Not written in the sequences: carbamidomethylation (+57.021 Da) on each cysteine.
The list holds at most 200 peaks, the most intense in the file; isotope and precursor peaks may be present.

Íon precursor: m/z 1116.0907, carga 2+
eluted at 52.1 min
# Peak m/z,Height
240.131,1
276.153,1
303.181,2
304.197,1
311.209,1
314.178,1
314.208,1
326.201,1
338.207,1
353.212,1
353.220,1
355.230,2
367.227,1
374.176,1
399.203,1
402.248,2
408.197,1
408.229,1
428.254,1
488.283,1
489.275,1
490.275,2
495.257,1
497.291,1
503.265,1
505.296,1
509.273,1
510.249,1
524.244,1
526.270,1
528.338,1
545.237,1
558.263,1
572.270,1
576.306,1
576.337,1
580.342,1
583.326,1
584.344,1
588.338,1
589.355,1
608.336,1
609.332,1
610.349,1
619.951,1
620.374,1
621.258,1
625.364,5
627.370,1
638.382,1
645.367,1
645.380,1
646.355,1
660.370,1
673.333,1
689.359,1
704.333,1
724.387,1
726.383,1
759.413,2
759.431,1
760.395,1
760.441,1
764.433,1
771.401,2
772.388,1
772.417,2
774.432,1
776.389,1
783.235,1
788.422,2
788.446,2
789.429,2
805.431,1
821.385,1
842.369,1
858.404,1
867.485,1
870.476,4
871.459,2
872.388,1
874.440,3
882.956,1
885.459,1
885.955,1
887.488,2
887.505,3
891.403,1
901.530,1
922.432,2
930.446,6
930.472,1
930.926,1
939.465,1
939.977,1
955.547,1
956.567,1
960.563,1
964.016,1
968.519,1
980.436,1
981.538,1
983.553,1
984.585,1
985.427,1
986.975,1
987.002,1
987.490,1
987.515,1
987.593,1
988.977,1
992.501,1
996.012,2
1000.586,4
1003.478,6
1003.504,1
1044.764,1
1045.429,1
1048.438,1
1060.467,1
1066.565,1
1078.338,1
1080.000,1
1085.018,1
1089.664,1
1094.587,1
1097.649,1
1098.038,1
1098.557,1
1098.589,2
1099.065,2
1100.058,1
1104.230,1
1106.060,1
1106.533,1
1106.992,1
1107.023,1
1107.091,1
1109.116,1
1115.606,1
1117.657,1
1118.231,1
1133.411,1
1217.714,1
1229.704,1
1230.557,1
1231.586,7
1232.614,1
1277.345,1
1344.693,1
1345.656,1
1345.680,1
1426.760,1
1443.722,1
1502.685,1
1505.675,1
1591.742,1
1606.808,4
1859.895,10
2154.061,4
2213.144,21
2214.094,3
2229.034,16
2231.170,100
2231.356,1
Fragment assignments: 303.181 [y2], 338.207 [b3-NH3], 355.230 [b3], 402.248 [y3], 489.275 [y4], 509.273 [b5-NH3], 588.338 [y5], 608.336 [b6-NH3], 625.364 [b6], 645.367 [y6], 759.413 [y7], 760.441 [a7], 771.401 [b7-NH3], 788.422 [b7], 870.476 [b8-NH3], 874.440 [y8], 887.505 [b8], 930.472 [y17-NH3++], 983.553 [b9-NH3], 987.002 [y18-NH3++], 1000.586 [b9], 1003.478 [y9], 1098.557 [y10-H2O], 1098.589 [b10-NH3], 1107.091 [prec-H2O++], 1231.586 [y11], 1344.693 [y12], 1443.722 [y13], 1606.808 [y14], 1859.895 [y17-NH3], 2231.170 [prec]
Top hit: QLINGVYVIDIEDNGVSVQR, probability 99%
PTMs: none
Error: +3.4 ppm
Matched intensity: 51%
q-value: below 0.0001
Measured neutral mass: 2230.167 Da

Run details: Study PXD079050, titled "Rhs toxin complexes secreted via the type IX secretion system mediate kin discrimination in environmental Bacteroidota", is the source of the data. Sampled organism(s): Chryseobacterium nematophagum. Experimental condition: material: culture supernatant (secreted proteins); genotype: wild type; time: overnight culture; extract: TCA precipitation. enzyme=trypsin. Source instrument: timsTOF HT.